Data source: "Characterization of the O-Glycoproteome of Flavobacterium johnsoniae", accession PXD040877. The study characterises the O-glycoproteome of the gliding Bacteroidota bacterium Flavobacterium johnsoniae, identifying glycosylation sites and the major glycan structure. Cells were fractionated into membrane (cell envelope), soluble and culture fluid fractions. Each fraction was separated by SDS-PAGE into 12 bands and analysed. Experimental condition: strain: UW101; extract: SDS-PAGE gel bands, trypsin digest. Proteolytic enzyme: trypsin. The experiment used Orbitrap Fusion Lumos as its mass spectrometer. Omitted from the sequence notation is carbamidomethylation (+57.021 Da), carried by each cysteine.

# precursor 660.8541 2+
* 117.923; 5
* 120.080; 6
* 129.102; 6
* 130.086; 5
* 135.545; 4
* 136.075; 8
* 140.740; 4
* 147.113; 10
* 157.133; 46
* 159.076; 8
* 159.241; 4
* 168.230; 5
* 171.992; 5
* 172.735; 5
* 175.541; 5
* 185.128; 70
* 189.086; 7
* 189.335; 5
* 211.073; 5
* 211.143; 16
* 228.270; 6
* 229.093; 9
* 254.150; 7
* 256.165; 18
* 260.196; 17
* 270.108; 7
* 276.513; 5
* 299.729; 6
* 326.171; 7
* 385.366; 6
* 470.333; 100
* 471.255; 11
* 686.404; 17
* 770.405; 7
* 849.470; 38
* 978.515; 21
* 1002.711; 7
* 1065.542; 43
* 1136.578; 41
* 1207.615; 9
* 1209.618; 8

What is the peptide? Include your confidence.
LAASEYTDPLLK
Conf.: very strong

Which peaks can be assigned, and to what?
y1-H2O (129.10); y1-NH3 (130.09); immonium Y (136.08); y1 (147.11); a2 (157.13); int. AS (159.08); b2 (185.13); int. PL (211.14); b3 (256.17); y2 (260.20); int. DPL (326.17); y4 (470.33); y6 (686.40); y7 (849.47); y8 (978.52); y9 (1065.54); y10 (1136.58); y11 (1207.62)

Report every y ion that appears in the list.
y1, y2, y4, y6, y7, y8, y9, y10 and y11.